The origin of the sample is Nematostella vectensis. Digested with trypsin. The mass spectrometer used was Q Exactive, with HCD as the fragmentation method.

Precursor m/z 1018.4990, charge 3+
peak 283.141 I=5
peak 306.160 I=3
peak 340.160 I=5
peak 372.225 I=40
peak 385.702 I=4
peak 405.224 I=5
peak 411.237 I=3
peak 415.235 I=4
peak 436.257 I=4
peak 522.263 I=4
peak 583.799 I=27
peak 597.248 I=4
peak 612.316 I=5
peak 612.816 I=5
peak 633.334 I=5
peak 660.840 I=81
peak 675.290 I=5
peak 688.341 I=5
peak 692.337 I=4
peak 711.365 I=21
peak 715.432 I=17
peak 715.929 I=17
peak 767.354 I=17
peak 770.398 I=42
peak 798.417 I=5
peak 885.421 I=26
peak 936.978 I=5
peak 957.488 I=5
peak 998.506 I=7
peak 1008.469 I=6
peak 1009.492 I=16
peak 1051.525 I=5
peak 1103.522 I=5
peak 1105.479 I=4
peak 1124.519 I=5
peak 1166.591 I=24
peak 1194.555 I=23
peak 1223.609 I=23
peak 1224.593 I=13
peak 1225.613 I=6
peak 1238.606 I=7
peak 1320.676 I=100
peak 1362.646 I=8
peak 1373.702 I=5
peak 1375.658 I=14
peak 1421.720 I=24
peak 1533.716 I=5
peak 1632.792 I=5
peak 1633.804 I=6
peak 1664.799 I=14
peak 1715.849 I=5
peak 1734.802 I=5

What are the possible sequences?
AIVGPWSHC(+57.02)WPANGVTPGPAIDHVEVMR
Match probability: 99%
Alternatives: none

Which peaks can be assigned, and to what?
283.141 → int. PAN
306.160 → y2
340.160 → int. PANG
385.702 → y6²⁺
405.224 → y3
436.257 → int. PGPAI
583.799 → y10²⁺
612.316 → y11²⁺
612.816 → y11²⁺ M+1
633.334 → y5
660.840 → y12²⁺
711.365 → y13²⁺
767.354 → b14²⁺
770.398 → y6
885.421 → y7
998.506 → y8
1008.469 → b9
1051.525 → y9-H2O
1103.522 → y20²⁺
1166.591 → y10
1194.555 → b10
1223.609 → y11
1320.676 → y12
1362.646 → b12
1421.720 → y13
1533.716 → b14
1632.792 → b15
1633.804 → b15 M+1

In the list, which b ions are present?
b9, b10, b12, b14 and b15.

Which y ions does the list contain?
y2, y3, y5, y6, y7, y8, y10, y11, y12, y13 and y20.

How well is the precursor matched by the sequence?
The deviation from the calculated m/z of 1018.5006 is -1.6 ppm.

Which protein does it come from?
Xaa-Pro dipeptidyl-peptidase C-terminal domain-containing protein (NEMVEDRAFT_v1g136834, A7SXL0), residues 264 to 291.